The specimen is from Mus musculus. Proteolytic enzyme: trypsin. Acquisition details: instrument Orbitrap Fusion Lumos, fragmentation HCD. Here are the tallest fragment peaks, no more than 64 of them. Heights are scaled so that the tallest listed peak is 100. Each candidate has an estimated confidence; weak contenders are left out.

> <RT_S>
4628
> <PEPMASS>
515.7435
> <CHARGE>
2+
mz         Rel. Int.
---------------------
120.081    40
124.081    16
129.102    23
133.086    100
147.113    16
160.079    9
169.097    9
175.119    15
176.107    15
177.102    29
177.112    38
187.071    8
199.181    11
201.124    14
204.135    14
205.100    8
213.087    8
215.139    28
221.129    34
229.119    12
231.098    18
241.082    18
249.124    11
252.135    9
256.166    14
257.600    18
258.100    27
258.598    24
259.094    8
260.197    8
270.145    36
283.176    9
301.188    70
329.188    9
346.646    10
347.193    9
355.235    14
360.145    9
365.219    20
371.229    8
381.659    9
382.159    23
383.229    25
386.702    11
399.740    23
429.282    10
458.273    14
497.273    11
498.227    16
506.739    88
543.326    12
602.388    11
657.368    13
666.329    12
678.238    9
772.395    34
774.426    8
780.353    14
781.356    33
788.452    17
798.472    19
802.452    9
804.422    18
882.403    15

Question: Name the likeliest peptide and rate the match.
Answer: EEDNNKPGK
Confidence: 99%
Close rivals: nothing close

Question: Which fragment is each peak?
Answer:
* 147.113 = y1
* 204.135 = y2
* 301.188 = y3
* 429.282 = y4
* 543.326 = y5
* 657.368 = y6
* 329.188 = y6^2+
* 772.395 = y7
* 386.702 = y7^2+
* 259.094 = b2
* 129.102 = y1-H2O
* 283.176 = y3-H2O
* 241.082 = b2-H2O
* 231.098 = a2
* 506.739 = p-H2O^2+

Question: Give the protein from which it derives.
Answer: Immunoglobulin G-binding protein A (spa, P38507, Staphylococcus aureus), residues 328 to 336.

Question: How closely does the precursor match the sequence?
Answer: Error in ppm: -0.2 (calculated m/z 515.7436).